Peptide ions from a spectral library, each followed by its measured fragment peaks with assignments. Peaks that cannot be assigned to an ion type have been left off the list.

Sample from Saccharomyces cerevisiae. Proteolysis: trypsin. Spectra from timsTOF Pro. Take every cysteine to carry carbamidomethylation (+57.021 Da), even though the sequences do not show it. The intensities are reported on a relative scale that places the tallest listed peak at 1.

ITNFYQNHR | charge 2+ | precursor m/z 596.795
mass=329.1804, height=0.046 "b3+"; mass=359.1740, height=0.049 "y5++"; mass=426.2196, height=0.052 "y3+"; mass=489.7328, height=0.097 "y7++"; mass=500.7321, height=0.044 "b8-H2O++"; mass=537.2469, height=0.090 "y4-NH3+"; mass=540.2538, height=0.170 "y8++"; mass=554.2758, height=0.180 "y4+";
mass=588.2791, height=0.219 "p-NH3++"; mass=717.3428, height=0.403 "y5+"; mass=864.4092, height=0.305 "y6+"; mass=978.4444, height=0.256 "y7+"; mass=1192.5820, height=1.000 "p+"
Assignment confidence: almost certain

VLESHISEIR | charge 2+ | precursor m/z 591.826
mass=213.1583, height=0.014 "b2+"; mass=225.0984, height=0.014 "int SH"; mass=288.2028, height=0.075 "y2+"; mass=342.1998, height=0.014 "b3+"; mass=411.2224, height=0.013 "b4-H2O+"; mass=412.7188, height=0.018 "y7-NH3++"; mass=417.2466, height=0.010 "y3+"; mass=429.2305, height=0.016 "b4+";
mass=504.2763, height=0.224 "y4+"; mass=548.2802, height=0.041 "b5-H2O+"; mass=566.2917, height=0.079 "b5+"; mass=617.3577, height=0.226 "y5+"; mass=679.3779, height=0.045 "b6+"; mass=754.4235, height=0.068 "y6+"; mass=766.4063, height=0.013 "b7+"; mass=841.4517, height=0.303 "y7+";
mass=877.4240, height=0.031 "b8-H2O+"; mass=895.4531, height=0.017 "b8+"; mass=952.4824, height=0.038 "y8-H2O+"; mass=970.4888, height=0.396 "y8+"; mass=1083.5844, height=0.205 "y9+"; mass=1182.6459, height=1.000 "p+"
Assignment confidence: almost certain

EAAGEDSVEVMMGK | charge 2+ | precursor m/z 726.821
mass=311.1355, height=0.163 "b4-H2O+"; mass=316.1517, height=0.032 "int SVE"; mass=335.1728, height=0.235 "y3+"; mass=373.1346, height=0.064 "int AGED"; mass=440.1734, height=0.037 "b5-H2O+"; mass=458.1901, height=0.068 "b5+"; mass=466.2137, height=0.470 "y4+"; mass=565.2800, height=0.307 "y5+";
mass=582.2590, height=0.052 "y11-H2O++"; mass=617.7757, height=0.048 "y12-H2O++"; mass=626.7764, height=0.136 "y12++"; mass=642.2271, height=0.128 "b7-H2O+"; mass=662.2988, height=0.114 "y13++"; mass=694.3226, height=0.428 "y6+"; mass=741.3033, height=0.131 "b8-H2O+"; mass=759.3174, height=0.048 "b8+";
mass=793.3868, height=0.249 "y7+"; mass=870.3425, height=0.065 "b9-H2O+"; mass=880.4286, height=0.197 "y8+"; mass=995.4506, height=0.332 "y9+"; mass=1118.4641, height=0.050 "b11+"; mass=1124.4921, height=0.036 "y10+"; mass=1181.5227, height=0.109 "y11+"; mass=1252.5508, height=0.056 "y12+";
mass=1452.6356, height=1.000 "p+"
Assignment confidence: almost certain

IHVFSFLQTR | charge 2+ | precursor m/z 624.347
mass=251.1501, height=0.261 "b2+"; mass=350.2180, height=0.120 "b3+"; mass=567.8027, height=0.257 "y9++"; mass=615.3436, height=0.117 "p-H2O++"; mass=664.3722, height=0.073 "y5+"; mass=751.4074, height=0.167 "y6+"; mass=898.4739, height=0.367 "y7+"; mass=997.5483, height=0.374 "y8+";
mass=1247.6896, height=1.000 "p+"
Assignment confidence: almost certain